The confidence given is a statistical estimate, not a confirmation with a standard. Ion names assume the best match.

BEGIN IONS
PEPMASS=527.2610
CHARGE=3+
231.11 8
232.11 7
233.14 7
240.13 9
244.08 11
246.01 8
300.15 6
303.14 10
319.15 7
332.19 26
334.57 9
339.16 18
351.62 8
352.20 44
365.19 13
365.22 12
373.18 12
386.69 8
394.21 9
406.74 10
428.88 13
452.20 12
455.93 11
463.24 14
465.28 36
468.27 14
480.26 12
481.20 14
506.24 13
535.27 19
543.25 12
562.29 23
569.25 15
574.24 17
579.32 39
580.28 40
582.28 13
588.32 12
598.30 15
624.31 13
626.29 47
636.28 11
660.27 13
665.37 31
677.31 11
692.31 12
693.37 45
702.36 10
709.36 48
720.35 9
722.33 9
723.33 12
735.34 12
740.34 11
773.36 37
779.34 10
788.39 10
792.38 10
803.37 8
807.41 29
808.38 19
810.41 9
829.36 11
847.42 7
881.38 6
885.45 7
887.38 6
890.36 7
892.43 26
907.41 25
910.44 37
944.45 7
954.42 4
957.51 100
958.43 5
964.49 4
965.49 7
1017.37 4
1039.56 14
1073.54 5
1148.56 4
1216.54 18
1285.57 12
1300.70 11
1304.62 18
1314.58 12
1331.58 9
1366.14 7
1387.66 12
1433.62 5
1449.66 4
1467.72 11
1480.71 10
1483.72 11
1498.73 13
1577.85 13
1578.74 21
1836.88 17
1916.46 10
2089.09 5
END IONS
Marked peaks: 332.19 y3, 240.13 y4^2, 626.29 y5, 773.36 y6, 352.20 b3, 465.28 b4, 579.32 b5, 693.37 b6, 807.41 b7, 709.36 y6-CH4SO, 1449.66 y12-NH3, 562.29 b5-NH3, 665.37 a6, 365.19 internal-HLN
Rank 1: ITHLNNNFM[+15.9949]FGQK
P(correct): 0.99
Modified residues: oxidation on M9 | Elemental formula: C70H106N20O20S | Calculated monoisotopic mass: 1578.7613 Da | Explained intensity: 28% | Bonds covered: 8 of 12 | From protein: Heterogeneous nuclear ribonucleoprotein L (Hnrnpl, Q8R081) | Taxon: Mus musculus | Cleavage: one end was not made by the enzyme | Order taken from the database: I1-H3, G11-K13

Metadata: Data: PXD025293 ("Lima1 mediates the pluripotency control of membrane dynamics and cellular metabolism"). Sample species: Mus musculus. Sample details: treatment: proximity-dependent biotinylation of Lima1 interactors; extract: anti-biotin antibody enrichment of biotinylated peptides. Proteolysis was carried out with trypsin. The instrument was timsTOF Pro. Fragment m/z values are singly charged equivalents where a charge could be assigned, and as recorded otherwise.